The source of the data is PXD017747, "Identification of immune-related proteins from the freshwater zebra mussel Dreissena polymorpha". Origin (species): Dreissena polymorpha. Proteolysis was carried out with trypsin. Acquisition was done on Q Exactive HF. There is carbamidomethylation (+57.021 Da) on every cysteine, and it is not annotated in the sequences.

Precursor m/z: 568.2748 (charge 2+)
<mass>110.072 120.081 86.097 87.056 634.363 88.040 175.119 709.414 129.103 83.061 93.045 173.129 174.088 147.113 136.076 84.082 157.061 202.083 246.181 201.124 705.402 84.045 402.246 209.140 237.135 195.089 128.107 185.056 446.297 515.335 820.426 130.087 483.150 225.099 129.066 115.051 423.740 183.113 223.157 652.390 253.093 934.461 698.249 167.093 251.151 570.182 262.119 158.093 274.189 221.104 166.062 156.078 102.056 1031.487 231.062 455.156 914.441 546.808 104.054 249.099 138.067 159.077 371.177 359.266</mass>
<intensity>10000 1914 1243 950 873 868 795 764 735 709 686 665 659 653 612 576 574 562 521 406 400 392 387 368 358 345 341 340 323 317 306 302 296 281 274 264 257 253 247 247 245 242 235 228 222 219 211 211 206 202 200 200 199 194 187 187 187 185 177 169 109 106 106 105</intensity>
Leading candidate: NSNDAGMSIVK
Certainty: 0.99
Mods: none
Molecular formula: C45H78N14O18S
Calculated mass: 1134.5339 Da
Bond coverage: 8 of 10
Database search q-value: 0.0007
Observed mass: 1134.535 Da
Fragment matches: 147.11 y1; 246.18 y2; 359.27 y3; 446.30 y4; 634.36 y6; 705.40 y7; 820.43 y8; 934.46 y9; 202.08 b2; 129.10 y1-H2O; 130.09 y1-NH3; 185.06 b2-NH3; 87.06 a1; 174.09 a2; 84.08 imm. K-NH3; 86.10 imm. L/I; 88.04 imm. D; 104.05 imm. M